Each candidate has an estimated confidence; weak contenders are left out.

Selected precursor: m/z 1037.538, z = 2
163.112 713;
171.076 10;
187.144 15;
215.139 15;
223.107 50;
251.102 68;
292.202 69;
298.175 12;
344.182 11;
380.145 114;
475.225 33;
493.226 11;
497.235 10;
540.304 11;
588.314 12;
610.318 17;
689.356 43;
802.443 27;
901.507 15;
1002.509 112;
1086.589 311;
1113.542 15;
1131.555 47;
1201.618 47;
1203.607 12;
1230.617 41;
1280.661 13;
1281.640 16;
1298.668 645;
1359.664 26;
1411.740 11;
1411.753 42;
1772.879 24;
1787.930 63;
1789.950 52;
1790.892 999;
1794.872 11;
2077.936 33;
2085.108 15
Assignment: TGKTITLEVEPSDTIENVK (prob. 85%); else something else (prob. 15%)
Modified residues: none
Share of listed intensity explained: 8%
Bonds covered: 5 of 18
Peptide ends: one end was not made by the enzyme
Residues the ladder does not order: T1-K3, T4-L7, P11-K19
Assignments: y(9) 1002.509, y(10) 1131.555, y(11) 1230.617, y(12) 1359.664, y(16) 1787.930, y(10)-H2O 1113.542

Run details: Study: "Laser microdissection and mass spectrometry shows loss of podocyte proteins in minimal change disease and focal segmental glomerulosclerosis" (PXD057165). This sample is of Homo sapiens origin. Experimental condition: material: kidney glomeruli (laser-microdissected, FFPE biopsy); clinical group: minimal change disease. Digested with trypsin. The spectra were recorded on Q Exactive.